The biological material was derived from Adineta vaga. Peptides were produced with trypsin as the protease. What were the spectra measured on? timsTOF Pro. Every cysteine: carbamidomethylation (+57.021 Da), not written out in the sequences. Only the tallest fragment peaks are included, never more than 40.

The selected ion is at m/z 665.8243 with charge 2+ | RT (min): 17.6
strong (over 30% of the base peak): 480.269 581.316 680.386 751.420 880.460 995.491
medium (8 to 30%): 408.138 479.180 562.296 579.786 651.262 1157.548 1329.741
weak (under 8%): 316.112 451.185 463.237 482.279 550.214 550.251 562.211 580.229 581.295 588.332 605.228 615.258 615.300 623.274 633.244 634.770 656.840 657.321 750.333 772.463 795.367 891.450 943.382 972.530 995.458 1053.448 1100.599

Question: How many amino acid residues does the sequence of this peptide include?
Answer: Length: 12 residues.

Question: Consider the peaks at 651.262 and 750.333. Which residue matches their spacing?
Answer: A difference of 99.071 is observed; it matches valine (V), residue mass 99.068.

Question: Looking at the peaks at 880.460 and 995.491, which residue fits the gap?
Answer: Taking the difference yields 115.031, in agreement with aspartate (D), residue mass 115.027.

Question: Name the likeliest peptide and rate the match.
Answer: {"TAYDEAVTPAHR": "99%"}

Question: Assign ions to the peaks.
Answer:
internal-DEA	316.112
internal-YDE	408.138
b_4+	451.185
y_4-NH3+	463.237
internal-AYDE	479.180
y_4+	480.269
b_5-H2O+	562.211
y_10++	579.786
b_5+	580.229
y_5+	581.316
y_11++	615.300
b_6-H2O+	633.244
b_6+	651.262
prec-NH3++	657.321
y_6+	680.386
b_7+	750.333
y_7+	751.420
y_8+	880.460
y_9+	995.491

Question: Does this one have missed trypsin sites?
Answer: Zero.